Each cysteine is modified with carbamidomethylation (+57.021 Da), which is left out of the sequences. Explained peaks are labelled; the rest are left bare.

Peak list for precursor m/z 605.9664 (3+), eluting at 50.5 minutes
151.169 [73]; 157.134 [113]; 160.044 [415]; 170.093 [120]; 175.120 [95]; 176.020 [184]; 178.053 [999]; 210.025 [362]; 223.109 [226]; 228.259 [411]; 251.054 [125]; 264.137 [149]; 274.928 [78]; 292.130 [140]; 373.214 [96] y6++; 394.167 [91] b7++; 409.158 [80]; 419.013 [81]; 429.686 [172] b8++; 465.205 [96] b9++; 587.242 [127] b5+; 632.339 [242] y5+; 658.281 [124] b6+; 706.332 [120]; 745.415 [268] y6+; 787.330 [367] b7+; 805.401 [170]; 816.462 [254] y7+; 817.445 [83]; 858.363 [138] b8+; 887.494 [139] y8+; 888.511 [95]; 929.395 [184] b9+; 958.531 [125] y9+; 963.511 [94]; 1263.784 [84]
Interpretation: RADDEAEAAAALEEARK
Confidence in the match: 0.99
Modifications: none | Elemental formula: C73H122N24O30 | Calculated monoisotopic mass: 1814.8759 Da | Explained intensity: 36% | Backbone bonds with an ion: 8 of 16

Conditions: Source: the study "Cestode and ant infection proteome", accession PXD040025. The sample material stems from Temnothorax nylanderi. The study asks how the cestode Anomotaenia brevis changes its ant intermediate host Temnothorax nylanderi, which lives longer and changes behaviour and colour when infected. Haemolymph proteomes of infected ants and uninfected ants were compared to find parasite-secreted proteins and shifts in host proteins. Digested with trypsin. Fragment spectra were generated by HCD and measured on Q Exactive HF.